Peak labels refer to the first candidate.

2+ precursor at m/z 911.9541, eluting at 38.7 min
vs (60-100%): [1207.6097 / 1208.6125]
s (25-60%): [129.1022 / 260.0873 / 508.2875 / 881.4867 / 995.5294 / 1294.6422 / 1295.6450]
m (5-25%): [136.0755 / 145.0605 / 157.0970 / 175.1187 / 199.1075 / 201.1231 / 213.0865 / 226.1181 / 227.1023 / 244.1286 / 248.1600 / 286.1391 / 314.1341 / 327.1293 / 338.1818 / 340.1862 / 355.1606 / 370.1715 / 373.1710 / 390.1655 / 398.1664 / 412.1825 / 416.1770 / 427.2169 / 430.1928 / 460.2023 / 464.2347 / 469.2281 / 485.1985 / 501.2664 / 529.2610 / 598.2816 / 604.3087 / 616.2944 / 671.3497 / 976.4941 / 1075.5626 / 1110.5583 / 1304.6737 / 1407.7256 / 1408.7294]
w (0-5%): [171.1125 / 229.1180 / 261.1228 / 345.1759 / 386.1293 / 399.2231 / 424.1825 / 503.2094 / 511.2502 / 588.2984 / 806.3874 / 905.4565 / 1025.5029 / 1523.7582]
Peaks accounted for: 175.12 y1, 338.18 y2, 508.29 y4, 671.35 y5, 881.49 y7, 995.53 y8, 1110.56 y9, 1207.61 y10, 604.31 y10^2, 1294.64 y11, 1407.73 y12, 157.10 b2, 244.13 b3, 416.18 b5, 529.26 b6, 616.29 b7, 226.12 b3-H2O, 398.17 b5-H2O, 511.25 b6-H2O, 598.28 b7-H2O, 129.10 a2, 501.27 a6, 588.30 a7, 145.06 SG internal, 171.11 GL internal, 201.12 LS internal, 213.09 PD internal, 229.12 DL internal, 260.09 SGD internal, 286.14 GDL internal, 327.13 PDN internal, 373.17 SGDL internal, 424.18 PDNP internal, 136.08 imm Y, 1208.61 y10+i, 1295.65 y11+i, 1408.73 y12+i
Candidate sequences:
#1 GVSGDLSPDNPLYGLYR - 0.99
Modifications: none
Elemental formula: C81H123N21O27
Calculated monoisotopic mass: 1821.8897 Da
Error: +2.1 ppm
Matched intensity: 81%
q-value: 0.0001
Organism: Tepidanaerobacter acetatoxydans
Residues the ladder does not order: G1-V2, G4-D5, P11-L12, G14-L15

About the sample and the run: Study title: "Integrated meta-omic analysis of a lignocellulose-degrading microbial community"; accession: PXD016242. Recorded for this sample: organism: SEM1b microbial consortium (Ruminiclostridium thermocellum, Coprothermobacter proteolyticus, Methanothermobacter thermautotrophicus and others); material: cells from culture; medium: spruce cellulose medium; time: 13 h. Proteins were proteolysed with trypsin. Tandem mass spectra were obtained on Q Exactive by means of HCD fragmentation.